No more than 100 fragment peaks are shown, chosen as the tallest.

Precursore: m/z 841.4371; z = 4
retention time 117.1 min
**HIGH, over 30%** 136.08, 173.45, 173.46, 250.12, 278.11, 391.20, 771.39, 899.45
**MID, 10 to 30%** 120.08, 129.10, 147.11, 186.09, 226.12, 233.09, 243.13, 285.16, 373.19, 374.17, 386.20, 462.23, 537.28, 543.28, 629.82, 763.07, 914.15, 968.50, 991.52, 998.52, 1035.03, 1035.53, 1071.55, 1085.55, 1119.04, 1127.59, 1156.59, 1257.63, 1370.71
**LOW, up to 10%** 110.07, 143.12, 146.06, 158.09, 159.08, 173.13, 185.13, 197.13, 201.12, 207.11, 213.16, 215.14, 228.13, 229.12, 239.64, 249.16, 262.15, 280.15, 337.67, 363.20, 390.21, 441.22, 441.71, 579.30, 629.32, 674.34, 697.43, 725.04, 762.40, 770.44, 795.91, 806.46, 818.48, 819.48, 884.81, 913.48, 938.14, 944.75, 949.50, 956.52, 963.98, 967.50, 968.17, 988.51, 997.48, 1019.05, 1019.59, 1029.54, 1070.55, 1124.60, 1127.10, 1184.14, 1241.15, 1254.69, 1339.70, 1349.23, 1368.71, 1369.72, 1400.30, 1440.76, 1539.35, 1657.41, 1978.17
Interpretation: NYLAYSAVDIIAHVIEGYLTASVQPHFQSR (prob. 99%)
Monoisotopic mass: 3361.7095 Da
Precursor mass error: +2.9 ppm
Intensity explained: 61%
Bonds covered: 20 of 29
Measured neutral mass: 3361.719 Da
Fragment ions:
110.07,H immonium
120.08,F immonium
136.08,Y immonium
158.09,y1-NH3+
159.08,int(SA)
185.13,int(LA)
197.13,int(LT-H2O)
201.12,int(DI-CO)
213.16,int(VI)
215.14,int(LT)
226.12,int(QP)
228.13,int(VQ)
229.12,int(DI)
243.13,int(IE)
250.12,a2+
262.15,y2+
278.11,b2+
337.67,y5++
363.20,a3+
373.19,b3-H2O+
374.17,b3-NH3+
386.20,y6++
390.21,y3+
391.20,b3+
441.22,y7-H2O++
441.71,y7-NH3++
462.23,b4+
537.28,y4+
543.28,y9++
629.32,y11++
674.34,y5+
771.39,y6+
795.91,y14++
899.45,y7+
913.48,y25+++
991.52,y27+++
998.52,y8+
1035.03,y18++
1035.53,y18++ isotope
1070.55,y19++
1085.55,y9+
1127.10,y20++
1127.59,y20++ isotope
1156.59,y10+
1241.15,y22++
1257.63,y11+
1369.72,y25++
1370.71,y12+

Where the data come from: Species listed for the study: Sulfurospirillum multivorans and Sulfurospirillum cavolei NBRC 109482. Conditions of this sample: material: cells; extract: crude extract, short SDS gel cleanup. Cleavage enzyme: trypsin. The mass spectrometer used was Orbitrap Fusion, with HCD as the fragmentation method.